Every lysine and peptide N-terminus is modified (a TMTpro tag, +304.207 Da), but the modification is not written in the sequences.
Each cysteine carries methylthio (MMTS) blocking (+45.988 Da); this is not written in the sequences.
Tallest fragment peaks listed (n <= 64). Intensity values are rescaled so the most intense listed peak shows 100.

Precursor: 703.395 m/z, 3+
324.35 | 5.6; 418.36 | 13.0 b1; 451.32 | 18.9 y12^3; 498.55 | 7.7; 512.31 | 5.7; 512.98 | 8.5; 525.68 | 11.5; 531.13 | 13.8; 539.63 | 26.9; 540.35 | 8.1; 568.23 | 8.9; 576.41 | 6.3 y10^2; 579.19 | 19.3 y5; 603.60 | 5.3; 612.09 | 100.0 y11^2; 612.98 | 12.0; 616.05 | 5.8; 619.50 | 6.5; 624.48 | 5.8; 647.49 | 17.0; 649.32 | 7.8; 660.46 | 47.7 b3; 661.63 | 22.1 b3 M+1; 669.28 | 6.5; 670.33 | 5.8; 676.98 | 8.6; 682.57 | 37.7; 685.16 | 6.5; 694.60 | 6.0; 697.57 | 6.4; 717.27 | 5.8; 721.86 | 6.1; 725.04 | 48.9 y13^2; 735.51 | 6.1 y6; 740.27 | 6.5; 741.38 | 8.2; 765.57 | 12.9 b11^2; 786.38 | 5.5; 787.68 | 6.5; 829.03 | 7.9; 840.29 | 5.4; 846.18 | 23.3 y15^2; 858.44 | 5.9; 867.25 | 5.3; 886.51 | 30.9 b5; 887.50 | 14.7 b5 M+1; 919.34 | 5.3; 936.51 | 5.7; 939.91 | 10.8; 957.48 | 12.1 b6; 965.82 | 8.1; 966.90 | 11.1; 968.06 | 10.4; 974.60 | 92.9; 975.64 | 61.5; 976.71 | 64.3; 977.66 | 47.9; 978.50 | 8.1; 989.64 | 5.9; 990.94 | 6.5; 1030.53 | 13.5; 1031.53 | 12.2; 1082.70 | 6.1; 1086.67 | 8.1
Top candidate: LLEPEAPGLCRPPLPR
Confidence: confident, 99%
Other candidates: none found
PTMs: only the fixed ones
Cleavages seen: 7 of 15
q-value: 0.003
Protein: Afadin (AFDN, P55196)
Location: 1675-1690
Residues whose order the peaks leave open: L2-E3, P7-C10, P12-R16

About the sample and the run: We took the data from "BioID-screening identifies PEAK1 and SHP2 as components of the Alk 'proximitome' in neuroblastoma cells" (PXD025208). Sample source (organism): Homo sapiens. Digested with trypsin. Peptides were fragmented with CID and the spectra were recorded on Orbitrap Fusion Lumos. The fragment scans are low resolution (about ±0.5 m/z).